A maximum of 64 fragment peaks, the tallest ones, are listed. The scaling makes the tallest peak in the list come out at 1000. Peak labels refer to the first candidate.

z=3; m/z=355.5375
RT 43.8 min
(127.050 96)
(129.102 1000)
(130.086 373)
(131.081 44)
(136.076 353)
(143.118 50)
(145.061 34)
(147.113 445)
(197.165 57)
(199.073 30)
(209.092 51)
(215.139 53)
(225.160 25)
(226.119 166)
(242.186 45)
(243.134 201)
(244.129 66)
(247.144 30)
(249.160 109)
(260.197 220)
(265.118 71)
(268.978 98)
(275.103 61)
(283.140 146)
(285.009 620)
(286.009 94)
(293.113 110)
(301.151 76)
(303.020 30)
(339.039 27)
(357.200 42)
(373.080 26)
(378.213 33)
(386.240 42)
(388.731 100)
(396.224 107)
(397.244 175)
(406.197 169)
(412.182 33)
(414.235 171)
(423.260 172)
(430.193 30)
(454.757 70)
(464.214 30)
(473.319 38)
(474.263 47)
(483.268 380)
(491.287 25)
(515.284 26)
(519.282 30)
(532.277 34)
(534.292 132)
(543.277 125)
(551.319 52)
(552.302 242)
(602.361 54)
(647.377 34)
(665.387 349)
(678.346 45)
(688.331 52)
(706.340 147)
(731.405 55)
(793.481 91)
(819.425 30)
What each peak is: 147.113 -> y1 +K, 260.197 -> y2 +I, 423.260 -> y3 +Y, 552.302 -> y4 +E, 665.387 -> y5 +I, 793.481 -> y6 +K, 397.244 -> y6++, 454.757 -> y7++ +D, 483.268 -> y8++ +G, 130.086 -> y1-NH3, 242.186 -> y2-H2O, 534.292 -> y4-H2O, 647.377 -> y5-H2O, 388.731 -> y6-NH3++, 474.263 -> y8-H2O++, 129.102 -> a2, 244.129 -> a3, 215.139 -> int. IE-CO, 243.134 -> int. IE, 265.118 -> int. EY-CO, 275.103 -> int. EY-H2O, 293.113 -> int. EY, 301.151 -> int. GDK, 406.197 -> int. IEY, 414.235 -> int. GDKI, 519.282 -> int. IEYI, 136.076 -> immonium Y
Proposed peptide: VGDKIEYIK, firm
Formula: C49H81N11O15
Precursor mass error: -0.6 ppm
Matched intensity: 66%
Backbone bonds with an ion: 8 of 8
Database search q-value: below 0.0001
Order not shown by the fragments: none

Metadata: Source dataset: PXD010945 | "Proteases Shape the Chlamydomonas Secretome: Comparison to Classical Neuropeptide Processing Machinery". The sample comes from Chlamydomonas reinhardtii. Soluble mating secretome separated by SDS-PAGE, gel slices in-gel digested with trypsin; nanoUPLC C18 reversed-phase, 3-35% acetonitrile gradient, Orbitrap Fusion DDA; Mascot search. The protease here was trypsin. The peptides were measured on Orbitrap Fusion.